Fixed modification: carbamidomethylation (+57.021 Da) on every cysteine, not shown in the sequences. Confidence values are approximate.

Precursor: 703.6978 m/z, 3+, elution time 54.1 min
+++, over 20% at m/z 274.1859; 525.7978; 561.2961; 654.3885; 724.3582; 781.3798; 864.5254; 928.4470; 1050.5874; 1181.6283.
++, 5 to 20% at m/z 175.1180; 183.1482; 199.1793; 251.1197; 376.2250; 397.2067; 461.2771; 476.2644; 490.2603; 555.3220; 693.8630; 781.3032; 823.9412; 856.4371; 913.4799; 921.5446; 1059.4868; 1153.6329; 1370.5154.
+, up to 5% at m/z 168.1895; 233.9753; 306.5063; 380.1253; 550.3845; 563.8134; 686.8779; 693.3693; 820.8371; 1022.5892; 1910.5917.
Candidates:
  VVRAEVPLGEMFGYATDVR | 99%
Modified residues: none
Formula: C94H149N25O28S
Calculated mass: 2108.0725 Da
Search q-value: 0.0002
Precursor neutral mass: 2108.072 Da
Labelled peaks: 781.3798 [y7], 1050.5874 [b10], 274.1859 [y2], 928.4470 [y8], 654.3885 [b6], 561.2961 [y5], 1181.6283 [b11], 525.7978 [b10++], 724.3582 [y6], 864.5254 [b8], 1059.4868 [y9], 921.5446 [b9], 397.2067 [AEVP internal], 376.2250 [b7++], 555.3220 [b5], 490.2603 [y4], 1153.6329 [a11], 461.2771 [b9++], 175.1180 [y1], 1022.5892 [a10]

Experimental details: Cleavage enzyme: trypsin. Fragmentation by HCD; spectra measured on Orbitrap Fusion Lumos.